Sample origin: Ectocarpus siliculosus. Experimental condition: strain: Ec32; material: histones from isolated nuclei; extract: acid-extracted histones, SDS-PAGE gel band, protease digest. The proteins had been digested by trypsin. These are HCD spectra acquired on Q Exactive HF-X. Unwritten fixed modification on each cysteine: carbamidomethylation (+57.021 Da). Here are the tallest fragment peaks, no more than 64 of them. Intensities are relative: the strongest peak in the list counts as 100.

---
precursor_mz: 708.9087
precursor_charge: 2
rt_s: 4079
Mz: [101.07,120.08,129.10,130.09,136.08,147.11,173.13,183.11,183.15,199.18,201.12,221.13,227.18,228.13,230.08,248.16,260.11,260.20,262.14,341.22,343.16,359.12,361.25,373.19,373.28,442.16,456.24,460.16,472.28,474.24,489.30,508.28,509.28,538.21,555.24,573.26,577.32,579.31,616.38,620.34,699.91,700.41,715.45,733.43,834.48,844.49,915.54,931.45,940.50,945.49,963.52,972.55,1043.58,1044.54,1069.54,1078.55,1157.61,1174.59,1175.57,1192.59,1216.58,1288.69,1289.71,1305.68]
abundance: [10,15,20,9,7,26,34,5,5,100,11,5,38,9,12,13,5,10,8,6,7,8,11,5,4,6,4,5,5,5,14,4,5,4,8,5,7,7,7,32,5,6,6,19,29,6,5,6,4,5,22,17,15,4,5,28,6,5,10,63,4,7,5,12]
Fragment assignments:
* 147.11 = y1+
* 260.20 = y2+
* 373.28 = y3+
* 931.45 = b8+
* 1044.54 = b9+
* 1157.61 = b10+
* 579.31 = b10++
* 129.10 = y1-H2O+
* 130.09 = y1-NH3+
* 699.91 = precursor-H2O++
* 101.07 = Q immonium
* 120.08 = F immonium
* 700.41 = precursor-H2O++ isotope
Suggested sequence: KPLDSFQDILLK
Reliability: highly likely
Lower-ranked matches: nothing close
PTMs: none
Chemical formula: C66H109N15O19
Calculated mass: 1415.8024 Da
Share of listed intensity explained: 16%
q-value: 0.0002
From protein: Chalcone Isomerase (CHI, D7FP06)
Location: 149-160
Taxon: Ectocarpus siliculosus
Stretches of unproven order: K1-D8